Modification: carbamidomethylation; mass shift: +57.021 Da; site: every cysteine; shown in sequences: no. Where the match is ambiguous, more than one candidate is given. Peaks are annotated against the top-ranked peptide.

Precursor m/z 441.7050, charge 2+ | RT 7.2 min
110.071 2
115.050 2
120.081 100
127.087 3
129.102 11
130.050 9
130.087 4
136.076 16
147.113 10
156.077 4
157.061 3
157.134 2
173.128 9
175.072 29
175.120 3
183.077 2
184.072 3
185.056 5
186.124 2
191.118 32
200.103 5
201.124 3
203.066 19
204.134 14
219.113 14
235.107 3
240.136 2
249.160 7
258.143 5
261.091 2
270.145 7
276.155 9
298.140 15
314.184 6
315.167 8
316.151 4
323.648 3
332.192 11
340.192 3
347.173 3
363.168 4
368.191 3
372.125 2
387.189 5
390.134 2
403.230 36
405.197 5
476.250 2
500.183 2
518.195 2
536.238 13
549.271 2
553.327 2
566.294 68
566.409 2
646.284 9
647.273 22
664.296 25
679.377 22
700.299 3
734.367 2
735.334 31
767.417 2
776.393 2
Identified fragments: 147.113 [y1] | 276.155 [y2] | 405.197 [y3] | 536.238 [y4] | 664.296 [y5] | 735.334 [y6] | 219.113 [b2] | 347.173 [b3] | 129.102 [y1-H2O] | 130.087 [y1-NH3] | 258.143 [y2-H2O] | 387.189 [y3-H2O] | 646.284 [y5-H2O] | 647.273 [y5-NH3] | 323.648 [y5-H2O²⁺] | 191.118 [a2] | 200.103 [int. AQ] | 261.091 [int. ME] | 372.125 [int. MEE-H2O] | 390.134 [int. MEE] | 120.081 [imm F]
Peptide matches:
* FAQMEEK [99%]
Matched intensity: 47%
Bonds covered: 6 of 6
Measured neutral mass: 881.395 Da

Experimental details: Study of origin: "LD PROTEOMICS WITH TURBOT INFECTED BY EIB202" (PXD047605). The biological material was derived from Scophthalmus maximus. Sample details: material: liver lipid droplets; time: 48 hours post-injection; treatment: PBS injection (control). The proteins underwent trypsin digestion. How were the spectra acquired? On Q Exactive HF, using HCD.